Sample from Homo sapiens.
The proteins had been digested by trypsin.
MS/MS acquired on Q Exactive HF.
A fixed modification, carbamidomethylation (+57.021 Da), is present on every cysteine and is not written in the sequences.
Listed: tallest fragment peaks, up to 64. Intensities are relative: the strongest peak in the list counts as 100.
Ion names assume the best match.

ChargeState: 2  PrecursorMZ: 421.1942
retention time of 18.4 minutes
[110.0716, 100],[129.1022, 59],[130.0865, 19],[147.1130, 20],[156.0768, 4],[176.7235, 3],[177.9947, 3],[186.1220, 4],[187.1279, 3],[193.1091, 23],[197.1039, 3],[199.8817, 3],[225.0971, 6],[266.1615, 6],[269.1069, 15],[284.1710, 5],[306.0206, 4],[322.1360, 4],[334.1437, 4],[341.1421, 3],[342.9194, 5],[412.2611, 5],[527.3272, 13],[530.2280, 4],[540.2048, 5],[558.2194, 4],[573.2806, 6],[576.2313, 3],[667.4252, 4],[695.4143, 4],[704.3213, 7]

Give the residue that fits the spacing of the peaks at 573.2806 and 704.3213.
The gap amounts to 131.0407; the matching residue is methionine (M) at residue mass 131.0405.

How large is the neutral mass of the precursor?
The neutral mass is 840.374 Da, from (m/z − 1.00728) × 2.

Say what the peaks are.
{"147.1130": "y1", "284.1710": "y2", "573.2806": "y5", "704.3213": "y6", "269.1069": "b2", "558.2194": "b5", "129.1022": "y1-H2O", "130.0865": "y1-NH3", "266.1615": "y2-H2O", "322.1360": "b3-H2O", "540.2048": "b5-H2O", "197.1039": "int. SH-CO", "225.0971": "int. SH", "110.0716": "imm H"}

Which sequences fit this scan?
HMAMSHK
Match confidence: 98%

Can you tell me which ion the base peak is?
The peak at m/z 110.0716 is the ion imm H, which here means the immonium ion of histidine.

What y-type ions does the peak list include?
y1, y2, y5 and y6.